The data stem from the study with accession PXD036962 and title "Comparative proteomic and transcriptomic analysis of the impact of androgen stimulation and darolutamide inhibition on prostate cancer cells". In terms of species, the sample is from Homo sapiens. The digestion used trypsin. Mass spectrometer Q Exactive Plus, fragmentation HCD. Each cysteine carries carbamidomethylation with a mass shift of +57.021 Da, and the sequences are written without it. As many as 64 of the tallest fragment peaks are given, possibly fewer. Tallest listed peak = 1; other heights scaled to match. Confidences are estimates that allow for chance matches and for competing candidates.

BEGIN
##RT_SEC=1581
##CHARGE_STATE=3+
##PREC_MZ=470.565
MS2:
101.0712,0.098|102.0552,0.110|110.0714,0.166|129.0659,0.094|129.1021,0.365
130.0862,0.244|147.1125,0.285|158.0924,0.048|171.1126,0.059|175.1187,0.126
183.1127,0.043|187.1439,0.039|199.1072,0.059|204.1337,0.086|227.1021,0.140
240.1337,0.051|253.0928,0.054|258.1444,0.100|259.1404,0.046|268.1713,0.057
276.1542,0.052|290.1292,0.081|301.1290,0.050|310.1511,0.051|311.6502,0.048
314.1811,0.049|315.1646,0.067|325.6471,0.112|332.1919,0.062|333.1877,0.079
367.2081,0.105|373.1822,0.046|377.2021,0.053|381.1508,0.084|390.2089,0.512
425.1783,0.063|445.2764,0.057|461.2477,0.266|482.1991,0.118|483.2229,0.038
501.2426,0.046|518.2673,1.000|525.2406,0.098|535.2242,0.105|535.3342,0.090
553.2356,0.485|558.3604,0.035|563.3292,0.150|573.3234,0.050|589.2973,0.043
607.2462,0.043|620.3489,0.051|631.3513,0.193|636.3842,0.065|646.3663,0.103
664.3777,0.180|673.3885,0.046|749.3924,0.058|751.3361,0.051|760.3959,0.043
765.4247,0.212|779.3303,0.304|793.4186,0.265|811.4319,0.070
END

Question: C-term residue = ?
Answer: The residue is arginine (R).

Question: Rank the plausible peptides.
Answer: ATHDGAPELGAGGTR (99%)

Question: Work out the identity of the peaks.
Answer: 518.2673 (y6), 390.2089 (y4), 553.2356 (b6), 779.3303 (b8), 461.2477 (y5), 631.3513 (y7), 110.0714 (immonium H), 227.1021 (internal PE), 175.1187 (y1), 482.1991 (b5), 325.6471 (b7(2+)), 102.0552 (immonium E), 535.2242 (b6-18), 101.0712 (internal GA-28), 525.2406 (a6), 129.0659 (internal GA), 381.1508 (internal HDGA), 333.1877 (y3), 425.1783 (b4), 199.1072 (internal PE-28), 171.1126 (internal LG), 253.0928 (internal HD), 751.3361 (a8), 310.1511 (b3), 158.0924 (y1-17), 501.2426 (y6-17), 259.1404 (y2-17), 373.1822 (y4-17), 760.3959 (y8)

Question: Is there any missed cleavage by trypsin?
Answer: No.

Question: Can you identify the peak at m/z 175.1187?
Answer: At m/z 175.1187 the ion is y1, which denotes the last residue (R), charge 1+.